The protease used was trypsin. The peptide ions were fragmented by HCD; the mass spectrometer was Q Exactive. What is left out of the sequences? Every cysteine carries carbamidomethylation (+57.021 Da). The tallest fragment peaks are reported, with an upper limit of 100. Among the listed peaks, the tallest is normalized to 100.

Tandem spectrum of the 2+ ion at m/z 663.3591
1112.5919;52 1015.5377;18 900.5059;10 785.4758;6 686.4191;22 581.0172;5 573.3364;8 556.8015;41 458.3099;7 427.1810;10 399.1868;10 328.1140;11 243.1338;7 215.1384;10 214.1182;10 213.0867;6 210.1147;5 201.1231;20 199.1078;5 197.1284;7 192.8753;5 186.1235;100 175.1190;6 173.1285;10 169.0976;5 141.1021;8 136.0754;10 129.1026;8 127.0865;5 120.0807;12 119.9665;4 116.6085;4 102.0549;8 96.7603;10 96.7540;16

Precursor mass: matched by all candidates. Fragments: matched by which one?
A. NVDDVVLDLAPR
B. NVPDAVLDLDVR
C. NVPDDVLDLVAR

Option C, NVPDDVLDLVAR.

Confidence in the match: 0.99
Fragment matches: 186.1235 a(2); 1112.5919 y(10); 556.8015 y(10)²⁺; 686.4191 y(6); 1015.5377 y(9); 328.1140 internal-PDD; 427.1810 internal-VPDD; 900.5059 y(8); 214.1182 b(2); 573.3364 y(5); 197.1284 internal-VP; 458.3099 y(4); 785.4758 y(7); 213.0867 internal-PD; 175.1190 y(1)